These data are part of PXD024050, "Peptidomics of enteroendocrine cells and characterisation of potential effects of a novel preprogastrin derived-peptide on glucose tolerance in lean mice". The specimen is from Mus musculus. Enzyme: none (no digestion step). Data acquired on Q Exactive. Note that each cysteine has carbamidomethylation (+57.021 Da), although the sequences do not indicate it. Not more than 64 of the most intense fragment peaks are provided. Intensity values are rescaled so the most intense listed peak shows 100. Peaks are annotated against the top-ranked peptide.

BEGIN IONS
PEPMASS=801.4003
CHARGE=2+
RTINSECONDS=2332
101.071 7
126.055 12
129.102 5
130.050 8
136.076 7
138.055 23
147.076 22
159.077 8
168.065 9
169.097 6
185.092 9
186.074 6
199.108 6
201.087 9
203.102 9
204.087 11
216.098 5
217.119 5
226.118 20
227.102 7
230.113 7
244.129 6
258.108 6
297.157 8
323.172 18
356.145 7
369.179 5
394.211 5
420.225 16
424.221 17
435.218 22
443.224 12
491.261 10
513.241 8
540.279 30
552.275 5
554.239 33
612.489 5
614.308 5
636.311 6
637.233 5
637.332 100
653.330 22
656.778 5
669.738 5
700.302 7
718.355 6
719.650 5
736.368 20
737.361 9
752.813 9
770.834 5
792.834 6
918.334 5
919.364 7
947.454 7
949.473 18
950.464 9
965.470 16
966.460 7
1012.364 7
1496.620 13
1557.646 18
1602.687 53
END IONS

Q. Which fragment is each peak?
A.
147.076 → y1
443.224 → y4
540.279 → y5
637.332 → y6
949.473 → y10
159.077 → b2
230.113 → b3
424.221 → b5
552.275 → b6
653.330 → b7
965.470 → b11
130.050 → y1-NH3
201.087 → y2-NH3
947.454 → b11-H2O
216.098 → internal GSA
297.157 → internal PQA
323.172 → internal PPQ
394.211 → internal APPQ
420.225 → internal PPPQ
491.261 → internal PPPQA
101.071 → imm(Q)

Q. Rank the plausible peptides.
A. SAAPPQTPGSAPPPQAQ (0.99)

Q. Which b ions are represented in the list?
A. b2, b3, b5, b6, b7 and b11.